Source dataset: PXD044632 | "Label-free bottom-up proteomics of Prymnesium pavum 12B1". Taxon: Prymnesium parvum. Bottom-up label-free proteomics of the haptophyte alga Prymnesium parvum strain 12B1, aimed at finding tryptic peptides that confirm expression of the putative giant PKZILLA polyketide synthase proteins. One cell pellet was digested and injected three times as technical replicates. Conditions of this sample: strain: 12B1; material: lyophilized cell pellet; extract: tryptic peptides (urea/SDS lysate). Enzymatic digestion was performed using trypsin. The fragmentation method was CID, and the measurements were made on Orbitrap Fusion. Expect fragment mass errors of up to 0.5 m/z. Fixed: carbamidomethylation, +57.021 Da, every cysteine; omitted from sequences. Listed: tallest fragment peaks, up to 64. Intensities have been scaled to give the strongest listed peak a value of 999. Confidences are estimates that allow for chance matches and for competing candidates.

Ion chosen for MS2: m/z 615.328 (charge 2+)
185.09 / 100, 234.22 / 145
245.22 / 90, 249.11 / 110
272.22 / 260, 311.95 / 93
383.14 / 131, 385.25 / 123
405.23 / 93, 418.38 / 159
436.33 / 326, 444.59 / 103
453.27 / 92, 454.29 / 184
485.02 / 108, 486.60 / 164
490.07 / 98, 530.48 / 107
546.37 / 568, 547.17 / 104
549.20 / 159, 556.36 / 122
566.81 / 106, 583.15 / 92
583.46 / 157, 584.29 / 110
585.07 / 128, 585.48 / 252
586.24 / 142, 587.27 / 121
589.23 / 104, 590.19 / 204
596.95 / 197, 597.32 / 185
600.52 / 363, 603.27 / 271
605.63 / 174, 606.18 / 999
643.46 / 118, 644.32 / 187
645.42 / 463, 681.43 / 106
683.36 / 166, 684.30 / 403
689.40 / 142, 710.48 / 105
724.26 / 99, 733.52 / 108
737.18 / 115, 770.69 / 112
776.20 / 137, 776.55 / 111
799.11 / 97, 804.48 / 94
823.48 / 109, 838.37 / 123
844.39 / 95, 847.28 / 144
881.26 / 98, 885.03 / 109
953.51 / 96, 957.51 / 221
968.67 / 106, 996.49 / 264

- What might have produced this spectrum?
  (pyro)-QAVTAMVQLASK
Est. probability: 99%

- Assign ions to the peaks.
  [(234.22, "y2"), (383.14, "b4"), (418.38, "y4"), (436.33, "b5-H2O"), (454.29, "b5"), (546.37, "y5"), (585.48, "b6"), (606.18, "precursor-H2O++"), (645.42, "y6"), (684.30, "b7"), (776.55, "y7"), (996.49, "b10")]

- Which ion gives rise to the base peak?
  m/z 606.18 is due to precursor-H2O++, that is, the whole peptide after loss of water.

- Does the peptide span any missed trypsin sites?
  Missed sites: 0.